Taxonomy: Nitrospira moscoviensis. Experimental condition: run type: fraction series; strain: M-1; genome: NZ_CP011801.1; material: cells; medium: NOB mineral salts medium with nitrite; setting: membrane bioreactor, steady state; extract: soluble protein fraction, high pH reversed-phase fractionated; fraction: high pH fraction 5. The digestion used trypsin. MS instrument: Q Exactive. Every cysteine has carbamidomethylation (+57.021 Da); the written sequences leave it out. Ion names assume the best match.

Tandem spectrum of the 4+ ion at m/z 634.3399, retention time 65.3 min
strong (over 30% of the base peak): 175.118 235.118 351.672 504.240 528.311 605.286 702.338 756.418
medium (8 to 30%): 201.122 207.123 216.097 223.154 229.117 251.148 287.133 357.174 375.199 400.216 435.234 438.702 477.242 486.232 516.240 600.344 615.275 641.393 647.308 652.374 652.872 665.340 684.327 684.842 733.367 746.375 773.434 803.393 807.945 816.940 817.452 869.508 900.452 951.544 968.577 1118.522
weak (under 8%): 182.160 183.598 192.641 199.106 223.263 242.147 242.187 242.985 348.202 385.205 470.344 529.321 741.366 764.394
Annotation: [(175.118, "y1"), (375.199, "y3"), (504.240, "y4"), (605.286, "y5"), (702.338, "y6"), (351.672, "y6 2+"), (803.393, "y7"), (1118.522, "y10"), (684.842, "y12 2+"), (733.367, "y13 2+"), (242.187, "b2"), (528.311, "b6"), (641.393, "b7"), (756.418, "b8"), (869.508, "b9"), (968.577, "b10"), (652.374, "b13 2+"), (773.434, "b15 2+"), (816.940, "b16 2+"), (287.133, "y2-NH3"), (486.232, "y4-H2O"), (684.327, "y6-H2O"), (951.544, "b10-NH3"), (807.945, "b16-H2O 2+"), (199.106, "int(TP)"), (201.122, "int(LS)"), (207.123, "int(PH-CO)"), (216.097, "int(SAG)"), (223.154, "int(HI-CO)"), (229.117, "int(ID)"), (235.118, "int(PH)"), (242.147, "int(GAI)"), (251.148, "int(HI)"), (348.202, "int(PHI)"), (357.174, "int(GAID)"), (385.205, "int(SVTP)"), (435.234, "int(VTPH)"), (477.242, "int(PHIE)"), (652.872, "b13 2+ iso1")]
Candidate peptides:
#1 KLSAGAIDIVTPHIESVTPTEAER - high, 99%
PTMs: none
Chemical formula: C110H184N30O38
Mass error: -3.3 ppm
Intensity explained: 83%
Backbone bonds with an ion: 18 of 23
Precursor neutral mass: 2533.330 Da